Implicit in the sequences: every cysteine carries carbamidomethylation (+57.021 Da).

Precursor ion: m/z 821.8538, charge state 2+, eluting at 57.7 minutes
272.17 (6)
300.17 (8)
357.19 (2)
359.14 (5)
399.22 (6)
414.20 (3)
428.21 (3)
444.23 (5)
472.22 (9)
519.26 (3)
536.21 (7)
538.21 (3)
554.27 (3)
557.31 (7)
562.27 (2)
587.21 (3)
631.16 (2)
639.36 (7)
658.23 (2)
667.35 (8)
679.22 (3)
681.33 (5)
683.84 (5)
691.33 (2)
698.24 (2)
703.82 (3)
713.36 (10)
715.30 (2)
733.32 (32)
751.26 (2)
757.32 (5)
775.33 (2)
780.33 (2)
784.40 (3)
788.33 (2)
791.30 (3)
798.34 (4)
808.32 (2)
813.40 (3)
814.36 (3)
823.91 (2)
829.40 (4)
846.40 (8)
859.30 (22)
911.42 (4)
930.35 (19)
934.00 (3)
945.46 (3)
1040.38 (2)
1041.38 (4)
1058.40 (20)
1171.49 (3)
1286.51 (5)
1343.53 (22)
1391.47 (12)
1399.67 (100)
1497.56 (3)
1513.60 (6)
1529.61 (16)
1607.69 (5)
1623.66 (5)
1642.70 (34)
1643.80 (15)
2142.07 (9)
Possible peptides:
- LWGDLQAYCCDGGK	0.99
Modifications: only the fixed ones
Chemical formula: C70H103N19O23S2
Monoisotopic mass: 1641.6916 Da
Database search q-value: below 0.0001
Observed mass: 1641.693 Da
Annotation: 272.17 = a2+ | 300.17 = b2+ | 357.19 = b3+ | 359.14 = WGD internal | 414.20 = GDLQ internal | 428.21 = DLQA internal | 472.22 = b4+ | 536.21 = y5+ | 679.22 = y6-NH3+ | 713.36 = b6+ | 784.40 = b7+ | 859.30 = y7+ | 930.35 = y8+ | 1040.38 = y9-H2O+ | 1041.38 = y9-NH3+ | 1058.40 = y9+ | 1171.49 = y10+ | 1286.51 = y11+ | 1343.53 = y12+ | 1529.61 = y13+ | 1642.70 = prec+

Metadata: Peptides were produced with trypsin as the protease. Source instrument: timsTOF Pro.